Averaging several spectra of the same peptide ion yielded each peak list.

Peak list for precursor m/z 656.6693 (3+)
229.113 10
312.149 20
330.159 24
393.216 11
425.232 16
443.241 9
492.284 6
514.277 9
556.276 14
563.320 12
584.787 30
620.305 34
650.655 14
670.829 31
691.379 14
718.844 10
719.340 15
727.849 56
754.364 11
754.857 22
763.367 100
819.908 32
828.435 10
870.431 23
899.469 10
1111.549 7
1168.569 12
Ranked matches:
1. DLTIANTAGPDAHQAVAFR: 0.99
Modified residues: none
Formula: C85H134N26O28
Residues whose order the peaks leave open: D1-L2, P10-D11, A17-R19
Annotation: b2 (229.113), b3-H2O (312.149), b3 (330.159), y3 (393.216), b4-H2O (425.232), b4 (443.241), y4 (492.284), b5 (514.277), y10^2 (556.276), y5 (563.320), y11^2 (584.787), y12^2 (620.305), p-H2O^3 (650.655), y13^2 (670.829), y6 (691.379), y14-H2O^2 (718.844), y14-NH3^2 (719.340), y14^2 (727.849), y15-H2O^2 (754.364), y15-NH3^2 (754.857), y15^2 (763.367), y16^2 (819.908), y7 (828.435), y17^2 (870.431), y8 (899.469), y10 (1111.549), y11 (1168.569)

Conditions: Source organism: Zea mays. How were the ions fragmented? By CID.